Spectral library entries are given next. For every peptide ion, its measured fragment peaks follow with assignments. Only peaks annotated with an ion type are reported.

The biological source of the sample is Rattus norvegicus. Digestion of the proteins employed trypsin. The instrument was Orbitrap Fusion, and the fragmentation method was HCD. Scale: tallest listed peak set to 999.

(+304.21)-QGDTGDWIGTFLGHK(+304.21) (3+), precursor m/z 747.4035
120.081 500 (imm(F)), 159.092 696 (imm(W)), 167.093 86 (internal GH-28), 195.088 114 (internal GH),
294.693 190 (y2(2+)), 305.214 371 (intact tag), 323.203 99 (y3(2+)), 433.273 183 (b1),
451.320 999 (y1), 588.380 216 (y2), 605.321 198 (b3), 645.401 428 (y3),
758.483 129 (y4), 878.417 919 (b6), 905.551 75 (y5), 1063.619 83 (y7),
1064.497 267 (b7)
Estimated confidence: very high, 99%

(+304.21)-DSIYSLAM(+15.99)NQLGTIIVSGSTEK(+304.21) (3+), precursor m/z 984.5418
136.076 290 (imm(Y)), 305.214 293 (intact tag), 420.241 414 (b1), 451.320 999 (y1),
507.273 295 (b2), 580.362 381 (y2), 592.362 164 (a3), 602.345 131 (b3-18),
620.357 637 (b3), 681.409 275 (y3), 768.442 191 (y4), 783.420 663 (b4),
825.464 412 (y5), 852.442 595 (b5-18), 870.452 696 (b5), 912.496 536 (y6),
965.526 422 (b6-18), 1011.565 312 (y7), 1054.575 326 (b7), 1124.647 175 (y8)
Estimated confidence: high, 90%